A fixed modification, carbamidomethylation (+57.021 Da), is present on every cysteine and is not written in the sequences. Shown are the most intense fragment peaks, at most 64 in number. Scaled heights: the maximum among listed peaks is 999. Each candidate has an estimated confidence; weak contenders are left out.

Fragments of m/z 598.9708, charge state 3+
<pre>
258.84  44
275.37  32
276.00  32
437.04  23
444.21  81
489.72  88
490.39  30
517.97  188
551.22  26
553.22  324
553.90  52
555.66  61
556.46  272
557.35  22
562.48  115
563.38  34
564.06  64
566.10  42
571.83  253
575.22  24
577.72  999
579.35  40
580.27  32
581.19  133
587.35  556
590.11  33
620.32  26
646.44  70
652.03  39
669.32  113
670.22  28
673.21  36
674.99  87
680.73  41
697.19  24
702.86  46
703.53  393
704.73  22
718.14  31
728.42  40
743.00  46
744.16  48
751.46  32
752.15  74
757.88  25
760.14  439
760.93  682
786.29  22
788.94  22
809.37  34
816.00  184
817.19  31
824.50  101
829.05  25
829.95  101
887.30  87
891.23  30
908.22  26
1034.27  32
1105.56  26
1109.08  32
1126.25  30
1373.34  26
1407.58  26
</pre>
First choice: M[Oxidation]QNGGWAFAM[Oxidation]IPAIKK - 0.99
Modifications: oxidation on M1 and oxidation on M10; Bonds covered: 11 of 15; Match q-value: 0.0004; Protein: PTS system IID component (Man family) (C8U37_10883, A0A2T5IL09); Location: 36-51; Species: Trichococcus patagoniensis; Order not shown by the fragments: A9-M10, P12-A13, I14-K16
Marked peaks:
b2-NH3: 258.84
b2: 276.00
y8 2+: 444.21
y9 2+: 517.97
y10 2+: 553.22
y5: 556.46
y5 M+1: 557.35
b11 2+: 620.32
y11 2+: 646.44
y6: 669.32
y6 M+1: 670.22
y12 2+: 674.99
y13 2+: 703.53
b7-NH3: 744.16
y14 2+: 760.14
b15-H2O 2+ or y15-NH3 2+: 816.00
y15 2+: 824.50
y8: 887.30
b8-NH3: 891.23
b8: 908.22
y10: 1105.56
b10: 1126.25
b13: 1407.58

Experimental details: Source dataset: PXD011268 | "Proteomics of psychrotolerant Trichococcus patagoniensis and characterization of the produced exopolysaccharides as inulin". The sample comes from Trichococcus patagoniensis. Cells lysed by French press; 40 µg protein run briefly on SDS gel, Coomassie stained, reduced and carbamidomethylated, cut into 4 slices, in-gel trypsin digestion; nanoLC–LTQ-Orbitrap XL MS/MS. Enzyme used for proteolysis: trypsin. Tandem mass spectra were obtained by CID. Fragments were measured at unit resolution, so match them within 0.5 m/z.